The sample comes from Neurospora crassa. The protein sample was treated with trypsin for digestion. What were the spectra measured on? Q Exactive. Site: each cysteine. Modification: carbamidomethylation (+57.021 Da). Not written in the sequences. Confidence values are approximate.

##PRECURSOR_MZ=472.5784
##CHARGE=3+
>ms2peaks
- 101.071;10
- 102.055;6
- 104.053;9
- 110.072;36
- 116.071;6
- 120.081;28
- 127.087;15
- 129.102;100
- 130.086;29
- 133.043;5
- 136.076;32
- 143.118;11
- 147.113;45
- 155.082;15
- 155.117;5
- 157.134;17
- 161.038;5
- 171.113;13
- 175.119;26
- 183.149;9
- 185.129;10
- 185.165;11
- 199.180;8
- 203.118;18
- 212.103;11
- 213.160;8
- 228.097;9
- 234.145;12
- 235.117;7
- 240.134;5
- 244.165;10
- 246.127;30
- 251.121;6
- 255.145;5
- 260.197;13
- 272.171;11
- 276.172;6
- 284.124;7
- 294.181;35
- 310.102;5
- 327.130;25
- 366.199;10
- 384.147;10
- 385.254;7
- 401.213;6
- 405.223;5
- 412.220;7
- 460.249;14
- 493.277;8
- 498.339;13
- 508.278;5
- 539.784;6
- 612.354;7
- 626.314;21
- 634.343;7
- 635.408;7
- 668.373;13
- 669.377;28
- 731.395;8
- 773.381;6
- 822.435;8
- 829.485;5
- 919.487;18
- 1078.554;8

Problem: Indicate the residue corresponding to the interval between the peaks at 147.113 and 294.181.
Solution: The spacing comes out at 147.068. That corresponds to phenylalanine (F), residue mass 147.068.

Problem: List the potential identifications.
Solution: LGPNDPGEKVDFK, 99%

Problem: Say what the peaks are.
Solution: imm E (102.055), imm F (120.081), y1-H2O (129.102), y1-NH3 (130.086), a2 (143.118), y1 (147.113), b2 (171.113), y4-NH3++ (246.127), y2-H2O (276.172), int PGE (284.124), y2 (294.181), int PND (327.130), int PGEK (412.220), y8++ (460.249), y4 (508.278), int PGEKVD (626.314), y7 (822.435), y8 (919.487)